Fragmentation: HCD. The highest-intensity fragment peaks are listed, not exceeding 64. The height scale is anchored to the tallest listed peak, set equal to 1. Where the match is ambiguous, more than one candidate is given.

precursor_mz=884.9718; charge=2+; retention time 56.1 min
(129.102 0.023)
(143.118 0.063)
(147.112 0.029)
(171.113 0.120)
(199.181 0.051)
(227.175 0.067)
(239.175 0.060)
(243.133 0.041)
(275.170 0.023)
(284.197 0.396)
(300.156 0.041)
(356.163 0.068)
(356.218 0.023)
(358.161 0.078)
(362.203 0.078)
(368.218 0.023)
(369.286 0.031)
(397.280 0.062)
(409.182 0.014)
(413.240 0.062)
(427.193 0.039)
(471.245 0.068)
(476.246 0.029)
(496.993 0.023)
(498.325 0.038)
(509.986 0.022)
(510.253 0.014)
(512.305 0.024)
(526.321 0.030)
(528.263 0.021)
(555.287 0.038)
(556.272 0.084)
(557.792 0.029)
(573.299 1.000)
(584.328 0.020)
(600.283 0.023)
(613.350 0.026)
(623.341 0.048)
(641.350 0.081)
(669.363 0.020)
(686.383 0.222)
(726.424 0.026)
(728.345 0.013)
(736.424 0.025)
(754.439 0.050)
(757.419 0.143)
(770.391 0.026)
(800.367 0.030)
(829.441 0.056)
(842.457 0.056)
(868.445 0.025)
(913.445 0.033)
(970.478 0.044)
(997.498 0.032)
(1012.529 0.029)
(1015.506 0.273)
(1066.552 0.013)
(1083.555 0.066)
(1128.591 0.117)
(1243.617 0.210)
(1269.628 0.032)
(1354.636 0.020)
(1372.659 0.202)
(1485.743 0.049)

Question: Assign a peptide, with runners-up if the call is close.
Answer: GILLEDIEEALPNSQK
Assignment confidence: very strong
Competing matches: n/a

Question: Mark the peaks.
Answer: 147.112 (y(1)), 275.170 (y(2)), 362.203 (y(3)), 476.246 (y(4)), 573.299 (y(5)), 686.383 (y(6)), 757.419 (y(7)), 1015.506 (y(9)), 1128.591 (y(10)), 1243.617 (y(11)), 1372.659 (y(12)), 1485.743 (y(13)), 171.113 (b(2)), 284.197 (b(3)), 397.280 (b(4)), 526.321 (b(5)), 641.350 (b(6)), 754.439 (b(7)), 1012.529 (b(9)), 1083.555 (b(10)), 129.102 (y(1)-H2O), 555.287 (y(5)-H2O), 556.272 (y(5)-NH3), 669.363 (y(6)-NH3), 868.445 (y(8)-H2O), 997.498 (y(9)-H2O), 1354.636 (y(12)-H2O), 623.341 (b(6)-H2O), 736.424 (b(7)-H2O), 143.118 (a(2)), 369.286 (a(4)), 498.325 (a(5)), 199.181 (int IL-CO), 227.175 (int IL), 243.133 (int LE), 356.218 (int LLE), 358.161 (int LED), 427.193 (int PNSQ), 471.245 (int LLED)

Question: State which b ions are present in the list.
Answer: b2, b3, b4, b5, b6, b7, b9 and b10.

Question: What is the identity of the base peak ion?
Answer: You are looking at y(5) at m/z 573.299, which corresponds to the last 5 residues (PNSQK), charge 1+.

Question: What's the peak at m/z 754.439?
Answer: m/z 754.439 = b(7); the first 7 residues (GILLEDI), charge 1+.